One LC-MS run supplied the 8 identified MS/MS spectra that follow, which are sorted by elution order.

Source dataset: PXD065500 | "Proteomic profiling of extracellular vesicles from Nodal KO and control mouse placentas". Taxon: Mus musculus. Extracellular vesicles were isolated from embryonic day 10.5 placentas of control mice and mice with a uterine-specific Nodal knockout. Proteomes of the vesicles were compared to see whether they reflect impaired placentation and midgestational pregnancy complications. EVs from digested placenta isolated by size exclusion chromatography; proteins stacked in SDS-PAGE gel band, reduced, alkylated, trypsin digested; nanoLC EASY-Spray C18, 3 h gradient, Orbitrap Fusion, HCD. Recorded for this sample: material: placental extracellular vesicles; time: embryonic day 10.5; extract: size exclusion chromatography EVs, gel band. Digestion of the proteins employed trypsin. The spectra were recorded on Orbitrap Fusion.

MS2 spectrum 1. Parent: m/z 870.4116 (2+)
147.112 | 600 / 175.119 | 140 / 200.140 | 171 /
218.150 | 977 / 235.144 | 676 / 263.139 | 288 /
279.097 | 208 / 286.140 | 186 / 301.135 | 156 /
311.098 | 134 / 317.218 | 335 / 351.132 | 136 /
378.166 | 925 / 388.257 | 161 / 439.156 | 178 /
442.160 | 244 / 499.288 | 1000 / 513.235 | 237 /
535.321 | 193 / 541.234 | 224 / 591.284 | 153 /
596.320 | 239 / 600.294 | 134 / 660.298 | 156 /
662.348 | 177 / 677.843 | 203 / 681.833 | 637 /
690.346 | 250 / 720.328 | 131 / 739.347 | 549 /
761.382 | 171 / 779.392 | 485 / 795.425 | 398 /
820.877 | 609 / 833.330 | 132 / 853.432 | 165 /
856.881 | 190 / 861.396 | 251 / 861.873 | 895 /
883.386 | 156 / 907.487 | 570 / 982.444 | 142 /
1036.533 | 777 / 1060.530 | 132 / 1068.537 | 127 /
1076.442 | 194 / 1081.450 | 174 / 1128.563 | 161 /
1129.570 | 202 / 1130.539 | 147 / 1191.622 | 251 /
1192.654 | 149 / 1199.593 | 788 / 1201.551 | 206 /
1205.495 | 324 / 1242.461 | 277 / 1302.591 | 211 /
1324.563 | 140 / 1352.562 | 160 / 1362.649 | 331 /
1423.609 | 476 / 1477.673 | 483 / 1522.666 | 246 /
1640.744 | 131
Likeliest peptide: VYDYYEKDEFAVAK (confidence 0.99)
Molecular formula: C82H114N16O26; Calculated monoisotopic mass: 1738.8090 Da; Error: -0.2 ppm; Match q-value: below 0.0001; Protein match: Alpha-2-macroglobulin-P (A2m, Q6GQT1); Taxon: Mus musculus; Residues the ladder does not order: none
What each peak is:
m/z 147.112: y1
m/z 200.140: y2-18
m/z 218.150: y2
m/z 235.144: a2
m/z 263.139: b2
m/z 279.097: internal YD
m/z 317.218: y3
m/z 378.166: b3
m/z 388.257: y4
m/z 442.160: internal YDY
m/z 513.235: a4
m/z 535.321: y5
m/z 541.234: b4
m/z 591.284: y10-18^2
m/z 600.294: y10^2
m/z 681.833: y11^2
m/z 739.347: y12^2
m/z 761.382: y7-18
m/z 779.392: y7
m/z 820.877: y13^2
m/z 833.330: b6
m/z 861.396: prec-18^2
m/z 907.487: y8
m/z 1036.533: y9
m/z 1076.442: b8
m/z 1199.593: y10
m/z 1205.495: b9
m/z 1324.563: a10
m/z 1352.562: b10
m/z 1362.649: y11
m/z 1423.609: b11
m/z 1477.673: y12
m/z 1522.666: b12
m/z 1640.744: y13

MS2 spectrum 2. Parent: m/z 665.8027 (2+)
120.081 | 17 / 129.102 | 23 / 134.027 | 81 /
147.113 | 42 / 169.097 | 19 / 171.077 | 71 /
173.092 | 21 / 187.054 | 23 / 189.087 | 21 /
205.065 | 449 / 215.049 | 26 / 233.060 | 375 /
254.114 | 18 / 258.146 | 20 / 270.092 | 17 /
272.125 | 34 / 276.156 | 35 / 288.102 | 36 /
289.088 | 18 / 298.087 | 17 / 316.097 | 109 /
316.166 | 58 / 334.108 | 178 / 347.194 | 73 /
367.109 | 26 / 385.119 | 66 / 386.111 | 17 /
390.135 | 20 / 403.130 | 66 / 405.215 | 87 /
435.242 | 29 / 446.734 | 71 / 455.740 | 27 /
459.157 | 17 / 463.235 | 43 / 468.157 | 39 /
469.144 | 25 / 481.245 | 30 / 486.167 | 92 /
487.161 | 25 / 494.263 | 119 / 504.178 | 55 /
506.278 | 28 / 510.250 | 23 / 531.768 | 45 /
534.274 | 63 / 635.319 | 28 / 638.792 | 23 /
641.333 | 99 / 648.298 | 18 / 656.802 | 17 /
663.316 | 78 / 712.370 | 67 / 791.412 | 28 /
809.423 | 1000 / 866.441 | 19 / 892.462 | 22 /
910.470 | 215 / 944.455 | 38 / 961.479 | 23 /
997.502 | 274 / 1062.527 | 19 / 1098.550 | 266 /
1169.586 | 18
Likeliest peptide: C[+58.0055]ATSTPAFFAEK (confidence 0.90)
Protein match: Annexin A1 (Anxa1, P10107); Taxon: Mus musculus
What each peak is:
m/z 120.081: Imm-F
m/z 129.102: y1-18
m/z 134.027: a1
m/z 147.113: y1
m/z 169.097: internal PA
m/z 171.077: internal TS-18
m/z 173.092: internal AT
m/z 189.087: internal TS
m/z 205.065: a2
m/z 215.049: b2-18
m/z 233.060: b2
m/z 258.146: y2-18
m/z 276.156: y2
m/z 316.097: b3-18
m/z 316.166: internal PAF
m/z 334.108: b3
m/z 347.194: y3
m/z 403.130: b4-18
m/z 405.215: y7^2
m/z 446.734: y8-18^2
m/z 455.740: y8^2
m/z 463.235: internal PAFF
m/z 494.263: y4
m/z 504.178: b5-18
m/z 534.274: internal PAFFA
m/z 641.333: y5
m/z 656.802: prec-18^2
m/z 663.316: internal PAFFAE
m/z 712.370: y6
m/z 791.412: y7-18
m/z 809.423: y7
m/z 892.462: y8-18
m/z 910.470: y8
m/z 997.502: y9
m/z 1098.550: y10
m/z 1169.586: y11

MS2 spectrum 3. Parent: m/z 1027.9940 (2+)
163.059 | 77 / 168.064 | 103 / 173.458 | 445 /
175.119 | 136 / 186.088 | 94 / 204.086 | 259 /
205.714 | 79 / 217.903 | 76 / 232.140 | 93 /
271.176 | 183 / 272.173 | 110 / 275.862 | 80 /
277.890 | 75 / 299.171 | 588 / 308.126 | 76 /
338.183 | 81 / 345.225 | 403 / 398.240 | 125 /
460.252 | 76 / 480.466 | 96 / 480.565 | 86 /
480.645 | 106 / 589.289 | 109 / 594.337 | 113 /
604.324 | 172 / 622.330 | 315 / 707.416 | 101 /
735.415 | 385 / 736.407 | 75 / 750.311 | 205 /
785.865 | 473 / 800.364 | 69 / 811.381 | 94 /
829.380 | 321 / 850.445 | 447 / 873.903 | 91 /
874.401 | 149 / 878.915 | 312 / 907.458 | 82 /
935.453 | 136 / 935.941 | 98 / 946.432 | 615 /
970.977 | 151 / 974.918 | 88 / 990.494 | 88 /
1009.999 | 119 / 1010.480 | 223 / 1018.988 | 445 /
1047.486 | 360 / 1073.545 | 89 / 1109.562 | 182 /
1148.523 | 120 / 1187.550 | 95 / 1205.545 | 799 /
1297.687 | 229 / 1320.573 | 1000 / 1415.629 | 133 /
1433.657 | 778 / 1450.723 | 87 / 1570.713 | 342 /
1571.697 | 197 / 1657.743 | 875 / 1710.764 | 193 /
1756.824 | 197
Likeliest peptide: NALVSHLDGTTPVC[+58.0055]EDIGR (confidence 0.90)
Protein match: Cytochrome b-c1 complex subunit 1, mitochondrial (Uqcrc1, Q9CZ13); Taxon: Mus musculus
What each peak is:
m/z 175.119: y1
m/z 186.088: b2
m/z 232.140: y2
m/z 271.176: a3
m/z 299.171: b3
m/z 338.183: internal SHL
m/z 345.225: y3
m/z 398.240: b4
m/z 460.252: y4
m/z 589.289: y5
m/z 594.337: a6
m/z 604.324: b6-18
m/z 622.330: b6
m/z 707.416: a7
m/z 735.415: b7
m/z 736.407: b7 isotope
m/z 750.311: y6
m/z 785.865: y14^2
m/z 829.380: y15^2
m/z 850.445: b8
m/z 878.915: y16^2
m/z 907.458: b9
m/z 935.453: y17^2
m/z 935.941: y17^2 isotope
m/z 946.432: y8
m/z 970.977: y18^2
m/z 990.494: b10-18
m/z 1018.988: prec-18^2
m/z 1047.486: y9
m/z 1109.562: b11
m/z 1148.523: y10
m/z 1187.550: y11-18
m/z 1205.545: y11
m/z 1320.573: y12
m/z 1415.629: y13-18
m/z 1433.657: y13
m/z 1570.713: y14
m/z 1571.697: y14 isotope
m/z 1657.743: y15
m/z 1710.764: b16
m/z 1756.824: y16

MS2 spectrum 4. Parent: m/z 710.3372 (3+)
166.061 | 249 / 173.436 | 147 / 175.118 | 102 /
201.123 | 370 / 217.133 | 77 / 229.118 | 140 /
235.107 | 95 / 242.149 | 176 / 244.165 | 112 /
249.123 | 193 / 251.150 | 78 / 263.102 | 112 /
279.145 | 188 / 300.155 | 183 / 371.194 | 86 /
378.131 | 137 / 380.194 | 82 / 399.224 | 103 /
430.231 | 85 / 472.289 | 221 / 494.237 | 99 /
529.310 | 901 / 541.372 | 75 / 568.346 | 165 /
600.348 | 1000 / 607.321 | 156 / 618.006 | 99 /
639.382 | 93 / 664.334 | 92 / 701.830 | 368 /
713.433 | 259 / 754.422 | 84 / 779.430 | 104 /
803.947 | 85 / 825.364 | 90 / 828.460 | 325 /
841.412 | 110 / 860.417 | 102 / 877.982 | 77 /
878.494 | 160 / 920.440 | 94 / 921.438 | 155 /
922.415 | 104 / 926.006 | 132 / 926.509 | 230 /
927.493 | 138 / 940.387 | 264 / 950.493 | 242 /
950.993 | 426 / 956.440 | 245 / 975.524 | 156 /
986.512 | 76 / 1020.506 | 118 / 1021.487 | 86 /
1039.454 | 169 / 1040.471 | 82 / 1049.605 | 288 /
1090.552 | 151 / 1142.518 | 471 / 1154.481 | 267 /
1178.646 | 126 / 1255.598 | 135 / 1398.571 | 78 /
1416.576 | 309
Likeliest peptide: EHINLGC[+58.0055]DVDFDIAGPSIR (confidence 0.90)
Protein match: Non-selective voltage-gated ion channel VDAC1 (Vdac1, Q60932); Taxon: Mus musculus
What each peak is:
m/z 175.118: y1
m/z 201.123: internal SI
m/z 229.118: internal DI
m/z 235.107: internal DF-28
m/z 242.149: internal IAG
m/z 251.150: internal HI
m/z 263.102: internal DF
m/z 300.155: internal DIA
m/z 378.131: internal DFD
m/z 380.194: b3
m/z 472.289: y4
m/z 494.237: b4
m/z 529.310: y5
m/z 600.348: y6
m/z 607.321: b5
m/z 713.433: y7
m/z 825.364: b7
m/z 828.460: y8
m/z 940.387: b8
m/z 975.524: y9
m/z 1039.454: b9
m/z 1040.471: b9 isotope
m/z 1090.552: y10
m/z 1154.481: b10
m/z 1398.571: b12-18
m/z 1416.576: b12

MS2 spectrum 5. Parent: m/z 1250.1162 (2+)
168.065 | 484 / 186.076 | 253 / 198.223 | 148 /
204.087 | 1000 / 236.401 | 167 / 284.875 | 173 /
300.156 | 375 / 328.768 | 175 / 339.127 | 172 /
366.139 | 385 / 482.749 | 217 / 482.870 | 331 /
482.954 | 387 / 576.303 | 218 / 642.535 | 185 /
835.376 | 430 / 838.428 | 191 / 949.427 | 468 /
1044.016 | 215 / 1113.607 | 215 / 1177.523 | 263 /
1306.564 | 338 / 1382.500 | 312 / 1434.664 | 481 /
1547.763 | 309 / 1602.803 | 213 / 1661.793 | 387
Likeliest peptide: DAILYYVNLKELDNPGPFTC[+58.0055]R (confidence 0.90)
Protein match: Alpha-1B-glycoprotein (A1bg, Q19LI2); Taxon: Mus musculus
What each peak is:
m/z 300.156: b3
m/z 576.303: b5
m/z 835.376: y7
m/z 838.428: b7
m/z 949.427: y8
m/z 1044.016: y17^2
m/z 1177.523: y10
m/z 1306.564: y11
m/z 1434.664: y12
m/z 1547.763: y13
m/z 1661.793: y14

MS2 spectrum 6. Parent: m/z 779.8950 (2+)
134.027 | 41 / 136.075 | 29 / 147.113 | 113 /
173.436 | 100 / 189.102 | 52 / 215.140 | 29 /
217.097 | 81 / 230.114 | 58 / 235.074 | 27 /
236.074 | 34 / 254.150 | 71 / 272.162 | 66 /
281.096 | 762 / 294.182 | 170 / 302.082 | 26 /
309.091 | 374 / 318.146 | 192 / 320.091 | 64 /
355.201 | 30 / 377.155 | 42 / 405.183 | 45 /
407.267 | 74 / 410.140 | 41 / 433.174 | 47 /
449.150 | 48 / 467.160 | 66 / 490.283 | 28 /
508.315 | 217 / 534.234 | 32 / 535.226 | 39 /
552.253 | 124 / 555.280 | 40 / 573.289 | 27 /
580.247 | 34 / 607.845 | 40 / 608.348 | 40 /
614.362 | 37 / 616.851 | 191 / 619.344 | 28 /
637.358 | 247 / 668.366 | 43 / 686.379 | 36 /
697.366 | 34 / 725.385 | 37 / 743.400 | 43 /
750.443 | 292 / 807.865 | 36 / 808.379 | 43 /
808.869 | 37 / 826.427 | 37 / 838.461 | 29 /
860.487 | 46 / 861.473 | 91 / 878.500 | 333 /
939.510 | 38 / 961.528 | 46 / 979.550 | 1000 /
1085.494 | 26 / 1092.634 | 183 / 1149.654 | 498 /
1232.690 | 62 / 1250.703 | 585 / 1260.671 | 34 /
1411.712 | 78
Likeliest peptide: FC[+58.0055]TGLTQIETLFK (confidence 0.90)
Protein match: Creatine kinase B-type (Ckb, Q04447); Taxon: Mus musculus
What each peak is:
m/z 147.113: y1
m/z 215.140: internal LT
m/z 230.114: internal TQ
m/z 254.150: internal TGL-18
m/z 272.162: internal TGL
m/z 281.096: a2
m/z 294.182: y2
m/z 302.082: internal C[+58.0055]TG-18
m/z 309.091: b2
m/z 320.091: internal C[+58.0055]TG
m/z 407.267: y3
m/z 410.140: b3
m/z 433.174: internal C[+58.0055]TGL
m/z 449.150: b4-18
m/z 467.160: b4
m/z 490.283: y8^2
m/z 508.315: y4
m/z 552.253: a5
m/z 580.247: b5
m/z 616.851: y11-18^2
m/z 619.344: y5-18
m/z 637.358: y5
m/z 750.443: y6
m/z 860.487: y7-18
m/z 861.473: y7-17
m/z 878.500: y7
m/z 979.550: y8
m/z 1092.634: y9
m/z 1149.654: y10
m/z 1232.690: y11-18
m/z 1250.703: y11
m/z 1411.712: y12

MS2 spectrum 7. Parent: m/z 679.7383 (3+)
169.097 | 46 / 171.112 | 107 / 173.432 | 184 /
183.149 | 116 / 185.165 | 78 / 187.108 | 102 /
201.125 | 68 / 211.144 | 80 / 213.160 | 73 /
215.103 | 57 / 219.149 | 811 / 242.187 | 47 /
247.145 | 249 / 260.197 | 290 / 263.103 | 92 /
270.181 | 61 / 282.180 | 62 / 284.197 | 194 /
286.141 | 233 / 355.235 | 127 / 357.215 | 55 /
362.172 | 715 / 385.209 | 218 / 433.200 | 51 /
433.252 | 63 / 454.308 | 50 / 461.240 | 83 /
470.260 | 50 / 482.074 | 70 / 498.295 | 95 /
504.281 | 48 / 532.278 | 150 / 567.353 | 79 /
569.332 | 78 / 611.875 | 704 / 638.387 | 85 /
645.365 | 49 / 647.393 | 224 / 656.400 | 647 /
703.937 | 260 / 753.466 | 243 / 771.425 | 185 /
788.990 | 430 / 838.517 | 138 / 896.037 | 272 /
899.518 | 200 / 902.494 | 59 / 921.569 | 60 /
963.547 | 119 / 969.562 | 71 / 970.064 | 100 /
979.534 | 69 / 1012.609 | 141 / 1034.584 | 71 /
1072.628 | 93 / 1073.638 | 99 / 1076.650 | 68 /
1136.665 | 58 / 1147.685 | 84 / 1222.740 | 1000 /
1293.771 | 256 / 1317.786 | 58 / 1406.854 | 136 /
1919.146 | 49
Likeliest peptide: VFDVAVLAPLLKDPALDLK (confidence 0.99)
Molecular formula: C97H161N21O26; Calculated monoisotopic mass: 2036.1922 Da; Error: +0.4 ppm; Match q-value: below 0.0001; Protein match: Carbohydrate sulfotransferase 2 (Chst2, Q80WV3); Taxon: Mus musculus; Residues the ladder does not order: P9-L10, P14-D17, L18-K19
What each peak is:
m/z 169.097: internal AP
m/z 171.112: internal VA
m/z 183.149: internal PL-28
m/z 185.165: internal VL-28
m/z 187.108: internal DV-28
m/z 211.144: internal PL
m/z 213.160: internal VL
m/z 215.103: internal DV
m/z 219.149: a2
m/z 242.187: y2-18
m/z 247.145: b2
m/z 260.197: y2
m/z 263.103: internal FD
m/z 270.181: internal VAV
m/z 282.180: internal LAP
m/z 284.197: internal AVL
m/z 286.141: internal DVA
m/z 355.235: internal AVLA
m/z 357.215: y3-18
m/z 362.172: b3
m/z 385.209: internal DVAV
m/z 433.252: a4
m/z 461.240: b4
m/z 498.295: y9-17^2
m/z 504.281: a5
m/z 532.278: b5
m/z 567.353: internal PLLKD
m/z 611.875: y11^2
m/z 638.387: y6-18
m/z 647.393: y12^2
m/z 656.400: y6
m/z 703.937: y13^2
m/z 753.466: y14^2
m/z 771.425: y7
m/z 788.990: y15^2
m/z 838.517: y16^2
m/z 896.037: y17^2
m/z 899.518: y8
m/z 969.562: y18^2
m/z 970.064: y18^2 isotope
m/z 1012.609: y9
m/z 1222.740: y11
m/z 1293.771: y12
m/z 1406.854: y13

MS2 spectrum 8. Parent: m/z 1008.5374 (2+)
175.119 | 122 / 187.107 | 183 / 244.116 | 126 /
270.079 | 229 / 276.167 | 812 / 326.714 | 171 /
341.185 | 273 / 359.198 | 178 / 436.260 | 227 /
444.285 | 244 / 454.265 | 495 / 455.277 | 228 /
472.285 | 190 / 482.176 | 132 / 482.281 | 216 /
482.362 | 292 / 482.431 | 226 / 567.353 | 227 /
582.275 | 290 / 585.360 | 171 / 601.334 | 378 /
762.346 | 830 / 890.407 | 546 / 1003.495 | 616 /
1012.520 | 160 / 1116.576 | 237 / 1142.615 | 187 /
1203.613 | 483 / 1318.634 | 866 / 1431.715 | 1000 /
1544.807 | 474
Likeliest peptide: SVATLILDSLLQC[+58.0055]PIDTR (confidence 0.90)
Protein match: Actin-related protein 10 (Actr10, Q9QZB7); Taxon: Mus musculus
What each peak is:
m/z 175.119: y1
m/z 187.107: b2
m/z 276.167: y2
m/z 341.185: b4-18
m/z 359.198: b4
m/z 444.285: a5
m/z 454.265: b5-18
m/z 472.285: b5
m/z 567.353: b6-18
m/z 585.360: b6
m/z 601.334: y5
m/z 762.346: y6
m/z 890.407: y7
m/z 1003.495: y8
m/z 1116.576: y9
m/z 1203.613: y10
m/z 1318.634: y11
m/z 1431.715: y12
m/z 1544.807: y13